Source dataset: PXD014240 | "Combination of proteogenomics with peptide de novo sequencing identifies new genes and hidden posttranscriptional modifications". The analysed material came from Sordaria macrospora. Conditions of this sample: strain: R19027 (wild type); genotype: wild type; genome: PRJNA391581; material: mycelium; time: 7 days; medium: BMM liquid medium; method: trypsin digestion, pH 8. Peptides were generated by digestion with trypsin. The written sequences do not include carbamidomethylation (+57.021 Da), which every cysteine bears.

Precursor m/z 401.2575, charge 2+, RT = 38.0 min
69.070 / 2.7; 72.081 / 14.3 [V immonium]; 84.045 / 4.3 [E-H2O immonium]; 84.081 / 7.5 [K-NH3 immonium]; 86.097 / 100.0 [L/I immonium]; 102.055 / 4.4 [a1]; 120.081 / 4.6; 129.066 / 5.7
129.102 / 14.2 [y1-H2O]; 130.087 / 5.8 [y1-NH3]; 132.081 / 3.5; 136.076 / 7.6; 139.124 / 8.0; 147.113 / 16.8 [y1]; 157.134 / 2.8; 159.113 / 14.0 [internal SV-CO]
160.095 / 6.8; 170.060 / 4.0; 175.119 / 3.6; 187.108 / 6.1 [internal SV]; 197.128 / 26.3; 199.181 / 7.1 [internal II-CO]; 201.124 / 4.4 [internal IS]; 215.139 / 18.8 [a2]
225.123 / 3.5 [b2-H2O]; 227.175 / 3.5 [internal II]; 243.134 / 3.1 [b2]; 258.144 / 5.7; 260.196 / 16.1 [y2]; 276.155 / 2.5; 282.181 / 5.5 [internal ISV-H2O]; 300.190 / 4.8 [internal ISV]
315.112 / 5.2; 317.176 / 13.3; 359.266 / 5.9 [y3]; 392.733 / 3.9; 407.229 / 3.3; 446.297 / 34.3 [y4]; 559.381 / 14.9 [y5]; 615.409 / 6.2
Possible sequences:
1) EIISVIK (strong, 90%)
2) SVLLIEK (very weak, 5%)
Different peptides fit this precursor.
Theoretical neutral mass: 800.5008 Da | Error: -0.4 ppm | Cleavages seen: 5 of 6 | Precursor neutral mass: 800.500 Da | Residues whose order the peaks leave open: E1-I2